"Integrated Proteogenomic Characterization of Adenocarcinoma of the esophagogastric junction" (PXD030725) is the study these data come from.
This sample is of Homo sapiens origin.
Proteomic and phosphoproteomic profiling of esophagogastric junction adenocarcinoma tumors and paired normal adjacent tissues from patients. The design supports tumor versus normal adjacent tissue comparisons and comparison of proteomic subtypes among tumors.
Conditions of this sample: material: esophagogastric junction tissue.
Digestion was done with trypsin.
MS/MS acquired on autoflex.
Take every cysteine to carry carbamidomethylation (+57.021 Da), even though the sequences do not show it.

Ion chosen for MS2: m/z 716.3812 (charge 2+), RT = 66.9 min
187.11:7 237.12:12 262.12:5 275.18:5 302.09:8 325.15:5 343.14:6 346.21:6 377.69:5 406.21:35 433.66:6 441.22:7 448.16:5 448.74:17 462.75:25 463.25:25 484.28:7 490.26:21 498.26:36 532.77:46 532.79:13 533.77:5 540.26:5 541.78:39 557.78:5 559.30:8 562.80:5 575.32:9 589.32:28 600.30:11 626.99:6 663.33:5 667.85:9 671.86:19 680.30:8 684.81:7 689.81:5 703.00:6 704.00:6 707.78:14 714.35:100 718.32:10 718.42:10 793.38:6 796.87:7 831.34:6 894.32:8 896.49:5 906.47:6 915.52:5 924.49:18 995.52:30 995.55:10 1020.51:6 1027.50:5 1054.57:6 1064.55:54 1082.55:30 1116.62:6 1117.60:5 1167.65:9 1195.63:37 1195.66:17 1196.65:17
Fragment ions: 237.12 y2, 406.21 b8++, 462.75 b9++, 463.25 b9++ isotope, 490.26 y5-H2O, 498.26 b10++, 532.77 b11-H2O++, 541.78 b11++, 589.32 b12-H2O++, 600.30 b6, 671.86 b13++, 714.35 b7, 718.42 y7, 896.49 a9, 906.47 b9-H2O, 924.49 b9, 995.52 b10, 1064.55 b11-H2O, 1082.55 b11, 1195.63 b12
First choice: GRPTSTNPIASIFA
Certainty: secure, 99%
Molecular formula: C63H102N18O20; Precursor error: -2.7 ppm; Explained intensity: 64%; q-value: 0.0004; Protein match: Isocitrate dehydrogenase [NADP], mitochondrial (IDH2, P48735); Residues: 361-374; Taxon: Homo sapiens